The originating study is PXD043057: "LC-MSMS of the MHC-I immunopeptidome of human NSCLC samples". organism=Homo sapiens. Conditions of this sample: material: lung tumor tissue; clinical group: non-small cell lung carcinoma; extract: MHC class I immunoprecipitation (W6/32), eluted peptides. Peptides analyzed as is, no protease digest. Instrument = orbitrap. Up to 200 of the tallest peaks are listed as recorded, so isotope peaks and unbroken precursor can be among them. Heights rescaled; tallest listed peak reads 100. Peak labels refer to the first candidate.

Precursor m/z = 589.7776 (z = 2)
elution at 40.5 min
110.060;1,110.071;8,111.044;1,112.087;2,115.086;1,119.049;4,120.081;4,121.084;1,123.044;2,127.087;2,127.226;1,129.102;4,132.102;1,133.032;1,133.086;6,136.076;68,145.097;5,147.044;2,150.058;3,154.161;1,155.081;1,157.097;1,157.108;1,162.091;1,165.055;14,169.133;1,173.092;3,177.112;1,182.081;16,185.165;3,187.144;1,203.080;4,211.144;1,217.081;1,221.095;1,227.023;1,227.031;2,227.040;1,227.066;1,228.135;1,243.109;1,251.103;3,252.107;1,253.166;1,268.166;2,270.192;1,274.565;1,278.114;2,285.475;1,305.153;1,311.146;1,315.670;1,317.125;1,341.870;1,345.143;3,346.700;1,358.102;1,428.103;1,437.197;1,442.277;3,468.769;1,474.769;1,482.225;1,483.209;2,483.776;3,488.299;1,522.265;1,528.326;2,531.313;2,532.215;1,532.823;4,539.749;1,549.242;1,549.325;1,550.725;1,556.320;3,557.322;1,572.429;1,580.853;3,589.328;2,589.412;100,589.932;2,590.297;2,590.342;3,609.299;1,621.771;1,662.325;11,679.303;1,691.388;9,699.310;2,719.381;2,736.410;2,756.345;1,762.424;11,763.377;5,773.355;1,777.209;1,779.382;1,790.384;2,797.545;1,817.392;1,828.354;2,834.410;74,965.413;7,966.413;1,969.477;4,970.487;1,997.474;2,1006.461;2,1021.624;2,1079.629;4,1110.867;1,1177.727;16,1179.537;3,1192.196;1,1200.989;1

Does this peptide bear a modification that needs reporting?
No modifications to list.

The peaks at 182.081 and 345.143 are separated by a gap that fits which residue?
Observed difference: 163.062. Matching residue: tyrosine (Y). Residue mass: 163.063.

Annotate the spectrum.
| m/z | ion |
|---|---|
| 112.087 | Imm-R-NH3 |
| 136.076 | Imm-Y |
| 145.097 | a2 |
| 155.081 | b2-H2O |
| 173.092 | b2 |
| 182.081 | y1 |
| 268.166 | b3-H2O |
| 270.192 | int LR |
| 278.114 | int NY |
| 345.143 | y2 |
| 442.277 | b4 |
| 528.326 | a5 |
| 549.242 | int RNYD |
| 556.320 | b5 |
| 557.322 | b5 13C |
| 691.388 | a6 |
| 719.381 | b6 |
| 834.410 | b7 |
| 969.477 | a8 |
| 970.487 | a8 13C |
| 997.474 | b8 |
| 1006.461 | y7 |

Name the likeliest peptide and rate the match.
- ATLRNYDYY (very strong)

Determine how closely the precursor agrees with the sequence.
Taking 589.7775 as the calculated m/z, the error equals +0.2 ppm.

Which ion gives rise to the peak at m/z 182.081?
The peak at m/z 182.081 is the ion y1, which here means the last residue (Y), charge 1+.